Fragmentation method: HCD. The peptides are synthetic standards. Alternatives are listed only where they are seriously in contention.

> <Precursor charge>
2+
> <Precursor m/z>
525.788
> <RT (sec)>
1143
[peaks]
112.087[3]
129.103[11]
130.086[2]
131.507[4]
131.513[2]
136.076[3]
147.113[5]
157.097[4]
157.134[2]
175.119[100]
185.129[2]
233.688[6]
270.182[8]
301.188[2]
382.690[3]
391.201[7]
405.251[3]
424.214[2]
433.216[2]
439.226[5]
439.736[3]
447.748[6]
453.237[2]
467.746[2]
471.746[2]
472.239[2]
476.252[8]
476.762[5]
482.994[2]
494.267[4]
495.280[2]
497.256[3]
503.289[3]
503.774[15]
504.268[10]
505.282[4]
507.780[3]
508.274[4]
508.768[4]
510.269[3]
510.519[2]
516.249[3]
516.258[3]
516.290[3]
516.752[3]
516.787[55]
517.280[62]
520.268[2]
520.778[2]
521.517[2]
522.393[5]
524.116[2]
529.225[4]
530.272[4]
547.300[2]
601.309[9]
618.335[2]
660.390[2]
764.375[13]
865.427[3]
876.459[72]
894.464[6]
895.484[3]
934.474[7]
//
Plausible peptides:
* VGLYARTDR - 99%
PTMs: none
Monoisotopic mass: 1049.5618 Da
Share of listed intensity explained: 74%
Stretches of unproven order: T7-D8
Interpreted peaks: 112.09 is imm. R-NH3; 129.10 is a2; 136.08 is imm. Y; 157.10 is b2; 175.12 is y1; 270.18 is b3; 382.69 is y6-NH3++; 391.20 is y3; 439.23 is y7-NH3++; 447.75 is y7++; 467.75 is y8-NH3++; 476.25 is y8++; 516.79 is parent-H2O++; 517.28 is parent-NH3++; 530.27 is y4-NH3; 547.30 is y4; 601.31 is y5-NH3; 618.34 is y5; 660.39 is b6; 764.38 is y6-NH3; 876.46 is b8; 894.46 is y7; 934.47 is y8-NH3